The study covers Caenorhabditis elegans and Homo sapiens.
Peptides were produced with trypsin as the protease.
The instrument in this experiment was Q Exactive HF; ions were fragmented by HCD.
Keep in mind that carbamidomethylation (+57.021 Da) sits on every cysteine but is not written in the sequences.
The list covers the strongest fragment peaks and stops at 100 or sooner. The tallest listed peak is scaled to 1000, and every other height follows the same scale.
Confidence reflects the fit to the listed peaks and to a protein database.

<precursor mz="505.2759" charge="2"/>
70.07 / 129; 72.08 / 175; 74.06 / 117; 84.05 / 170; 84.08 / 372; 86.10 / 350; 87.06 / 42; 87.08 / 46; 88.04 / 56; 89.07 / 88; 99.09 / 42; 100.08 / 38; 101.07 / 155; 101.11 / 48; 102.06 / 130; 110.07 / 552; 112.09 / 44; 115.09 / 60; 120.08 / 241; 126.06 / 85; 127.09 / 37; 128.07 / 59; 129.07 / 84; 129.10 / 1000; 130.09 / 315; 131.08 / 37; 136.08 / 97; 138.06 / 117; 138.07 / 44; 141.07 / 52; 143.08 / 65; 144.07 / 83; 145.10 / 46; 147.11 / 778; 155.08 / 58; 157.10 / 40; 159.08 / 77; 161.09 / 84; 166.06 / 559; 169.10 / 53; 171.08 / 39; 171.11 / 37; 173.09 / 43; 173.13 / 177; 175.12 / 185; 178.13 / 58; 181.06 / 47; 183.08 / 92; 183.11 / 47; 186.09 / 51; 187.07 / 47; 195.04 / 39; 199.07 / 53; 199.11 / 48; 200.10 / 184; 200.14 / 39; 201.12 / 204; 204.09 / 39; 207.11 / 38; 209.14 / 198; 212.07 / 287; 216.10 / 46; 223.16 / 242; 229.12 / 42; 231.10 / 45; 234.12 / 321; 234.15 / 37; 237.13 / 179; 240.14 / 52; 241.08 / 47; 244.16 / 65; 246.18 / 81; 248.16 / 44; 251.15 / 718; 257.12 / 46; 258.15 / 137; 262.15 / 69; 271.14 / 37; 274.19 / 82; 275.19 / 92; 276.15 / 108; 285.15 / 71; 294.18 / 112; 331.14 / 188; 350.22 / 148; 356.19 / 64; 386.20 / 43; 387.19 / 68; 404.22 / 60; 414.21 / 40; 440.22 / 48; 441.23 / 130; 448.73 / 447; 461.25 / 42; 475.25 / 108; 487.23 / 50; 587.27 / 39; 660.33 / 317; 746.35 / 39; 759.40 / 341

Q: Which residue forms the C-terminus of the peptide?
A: K, that is, lysine.

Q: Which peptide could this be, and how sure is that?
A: IHVGQAQEK
Posterior probability: 0.99
Close rivals: none

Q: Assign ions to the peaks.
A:
72.08 → immonium V
84.05 → immonium E-H2O
84.08 → immonium K-NH3
86.10 → immonium L/I
101.07 → immonium Q
101.11 → immonium K
102.06 → immonium E
110.07 → immonium H
129.10 → y1-H2O
130.09 → y1-NH3
147.11 → y1
223.16 → a2
251.15 → b2
257.12 → internal GQA
258.15 → y2-H2O
276.15 → y2
285.15 → internal VGQ
350.22 → b3
356.19 → internal VGQA
386.20 → y3-H2O
387.19 → y3-NH3
404.22 → y3
440.22 → y8-NH3^2
448.73 → y8^2
475.25 → y4
660.33 → y6
759.40 → y7

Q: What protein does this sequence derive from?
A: Protein containing ALS2cr12 (ALS2CR12) signature (pals-6, O45258, Caenorhabditis elegans), residues 222 to 230.